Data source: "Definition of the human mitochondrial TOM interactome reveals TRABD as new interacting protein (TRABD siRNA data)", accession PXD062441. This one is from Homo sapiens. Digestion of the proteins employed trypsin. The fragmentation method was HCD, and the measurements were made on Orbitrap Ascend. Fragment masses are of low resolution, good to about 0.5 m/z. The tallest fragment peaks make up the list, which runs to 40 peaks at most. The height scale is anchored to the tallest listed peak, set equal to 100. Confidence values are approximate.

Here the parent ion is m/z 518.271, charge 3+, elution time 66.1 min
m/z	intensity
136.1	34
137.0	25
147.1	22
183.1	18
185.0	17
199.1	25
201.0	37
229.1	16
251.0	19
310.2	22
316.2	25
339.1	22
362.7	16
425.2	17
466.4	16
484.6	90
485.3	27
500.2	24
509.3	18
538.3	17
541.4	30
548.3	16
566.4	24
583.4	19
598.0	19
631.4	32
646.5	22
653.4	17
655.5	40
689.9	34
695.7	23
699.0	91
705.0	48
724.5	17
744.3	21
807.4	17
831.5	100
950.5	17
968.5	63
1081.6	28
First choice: (cam)-VSDILHSIFSSYK - 0.85
Elemental formula: C71H109N17O22 | Monoisotopic mass: 1551.7933 Da | Bond coverage: 11 of 12 | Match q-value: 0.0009 | Protein: Importin-5 (IPO5, O00410) | Location: 842-854 | Taxon: Homo sapiens
Peak assignments: y1 at 147.1, y2 at 310.2, y3 2+ at 199.1, y5 at 631.4, y5 2+ at 316.2, y6 at 744.3, y7 at 831.5, y8 at 968.5, y9 at 1081.6, y9 2+ at 541.4, y10 2+ at 598.0, y11 2+ at 655.5, y12 2+ at 699.0, y11-H2O 2+ at 646.5, y12-H2O 2+ at 689.9, y12 3+ or y4-H2O at 466.4, y8 2+ or y4 at 484.6, Y immonium at 136.1